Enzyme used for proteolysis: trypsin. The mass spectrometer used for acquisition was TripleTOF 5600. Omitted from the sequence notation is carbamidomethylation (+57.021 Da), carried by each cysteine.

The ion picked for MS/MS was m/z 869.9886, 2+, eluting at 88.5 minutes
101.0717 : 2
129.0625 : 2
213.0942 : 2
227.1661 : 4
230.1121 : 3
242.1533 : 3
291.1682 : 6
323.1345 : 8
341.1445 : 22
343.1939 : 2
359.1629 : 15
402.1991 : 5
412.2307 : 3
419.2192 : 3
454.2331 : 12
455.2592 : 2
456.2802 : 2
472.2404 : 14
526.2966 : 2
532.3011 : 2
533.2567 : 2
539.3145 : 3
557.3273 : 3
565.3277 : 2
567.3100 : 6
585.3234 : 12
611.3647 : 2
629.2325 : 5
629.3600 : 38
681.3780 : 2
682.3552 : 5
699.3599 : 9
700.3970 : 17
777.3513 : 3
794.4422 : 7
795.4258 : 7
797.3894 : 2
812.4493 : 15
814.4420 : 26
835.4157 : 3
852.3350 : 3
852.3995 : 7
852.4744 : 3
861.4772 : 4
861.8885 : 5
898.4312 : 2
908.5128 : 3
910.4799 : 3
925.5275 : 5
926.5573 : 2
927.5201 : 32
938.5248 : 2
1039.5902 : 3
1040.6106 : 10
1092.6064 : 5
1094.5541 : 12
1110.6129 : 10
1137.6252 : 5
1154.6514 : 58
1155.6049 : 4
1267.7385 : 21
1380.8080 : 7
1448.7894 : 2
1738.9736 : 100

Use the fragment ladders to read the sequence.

Precursor neutral mass is 1737.963 Da (m/z 869.9886, charge state 2+).

y series from the C-terminal end, starting value H2O + H+ (19.018):
y 291.1682: +272.1504 = a gap, not read here
y 419.2192: +128.0510 = Q
y 532.3011: +113.0819 = L/I
y 629.3600: +97.0589 = P
y 700.3970: +71.0370 = A
y 814.4420: +114.0450 = N
y 927.5201: +113.0781 = L/I
y 1040.6106: +113.0905 = L/I
y 1154.6514: +114.0408 = N
y 1267.7385: +113.0871 = L/I
y 1380.8080: +113.0695 = L/I
What remains between the final y ion and the whole peptide (MH+)? 358.16 = a gap, not read here

From the N-terminus, the b series, with one proton (1.007) as its origin:
b 359.1629: +358.1556 = a gap, not read here
b 472.2404: +113.0775 = L/I
b 585.3234: +113.0830 = L/I
b 699.3599: +114.0365 = N
b 812.4493: +113.0894 = L/I
b 925.5275: +113.0782 = L/I
b 1039.5902: +114.0627 = N
b 1110.6129: +71.0227 = A
b 1448.7894: +338.1765 = a gap, not read here
Spacing between the final b ion and MH+ minus water: 272.17 = a gap, not read here

Putting the steps together: <gap 358.1556>LLNLLNAPLQ<gap 272.1504>. This is not a full sequence. L is written for L/I.

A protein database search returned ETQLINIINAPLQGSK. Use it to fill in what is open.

358.1556: ETQ, 358.149 by calculation
272.1504: GSK, 272.148 by calculation
Its calculated mass is 1737.962 Da, and the precursor gives 1737.963.

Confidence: 99%
Labelled peaks:
* 291.17 = y3+
* 419.22 = y4+
* 532.30 = y5+
* 629.36 = y6+
* 700.40 = y7+
* 814.44 = y8+
* 927.52 = y9+
* 1040.61 = y10+
* 1154.65 = y11+
* 1267.74 = y12+
* 1380.81 = y13+
* 359.16 = b3+
* 472.24 = b4+
* 585.32 = b5+
* 699.36 = b6+
* 812.45 = b7+
* 925.53 = b8+
* 1039.59 = b9+
* 1110.61 = b10+
* 1448.79 = b13+
* 402.20 = y4-NH3+
* 455.26 = y9-H2O++
* 1137.63 = y11-NH3+
* 341.14 = b3-H2O+
* 454.23 = b4-H2O+
* 567.31 = b5-H2O+
* 794.44 = b7-H2O+
* 795.43 = b7-NH3+
* 908.51 = b8-NH3+
* 1092.61 = b10-H2O+
* 557.33 = a5+
* 861.48 = precursor-NH3++
* 1738.97 = precursor+
* 230.11 = int. TQ
* 343.19 = int. TQL
* 456.28 = int. TQLI
* 101.07 = immonium Q